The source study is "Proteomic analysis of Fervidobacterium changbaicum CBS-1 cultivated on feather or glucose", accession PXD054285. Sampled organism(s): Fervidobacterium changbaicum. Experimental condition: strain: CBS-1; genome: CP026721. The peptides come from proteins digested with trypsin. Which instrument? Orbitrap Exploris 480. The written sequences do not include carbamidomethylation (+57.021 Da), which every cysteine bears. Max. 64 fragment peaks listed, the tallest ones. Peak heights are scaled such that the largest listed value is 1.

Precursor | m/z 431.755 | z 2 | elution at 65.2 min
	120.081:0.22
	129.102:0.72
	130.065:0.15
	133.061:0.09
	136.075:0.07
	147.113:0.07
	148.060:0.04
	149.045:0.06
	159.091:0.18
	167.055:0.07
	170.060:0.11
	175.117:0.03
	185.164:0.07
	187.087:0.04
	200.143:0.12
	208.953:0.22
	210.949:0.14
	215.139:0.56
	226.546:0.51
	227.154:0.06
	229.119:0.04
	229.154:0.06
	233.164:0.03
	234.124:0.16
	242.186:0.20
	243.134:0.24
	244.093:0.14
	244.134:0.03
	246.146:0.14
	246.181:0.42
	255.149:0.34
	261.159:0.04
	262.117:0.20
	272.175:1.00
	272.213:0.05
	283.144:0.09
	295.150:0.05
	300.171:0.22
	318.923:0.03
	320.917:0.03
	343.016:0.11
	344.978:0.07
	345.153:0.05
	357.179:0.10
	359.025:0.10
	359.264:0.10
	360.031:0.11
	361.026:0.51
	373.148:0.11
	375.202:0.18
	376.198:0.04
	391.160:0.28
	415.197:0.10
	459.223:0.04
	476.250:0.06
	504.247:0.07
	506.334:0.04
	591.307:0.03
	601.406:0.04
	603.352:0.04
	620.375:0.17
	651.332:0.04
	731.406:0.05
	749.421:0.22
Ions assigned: y2+ +KV = 246.18; y3+ +L = 359.26; y4+ +F = 506.33; y5+ +N = 620.38; y6+ +E = 749.42; b2+ +IE = 243.13; b3+ +N = 357.18; b4+ +F = 504.25; y2-NH3+ = 229.15; y5-NH3+ = 603.35; y6-H2O+ = 731.41; a2+ = 215.14; a4+ = 476.25; internal ENF-H2O = 373.15; internal NFL = 375.20; internal ENF = 391.16; immonium F = 120.08
Plausible peptides:
#1 IENFLKV | 98%
Modified residues: none
Elemental formula: C41H67N9O11
Bond coverage: 5 of 6
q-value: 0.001
Species: Fervidobacterium changbaicum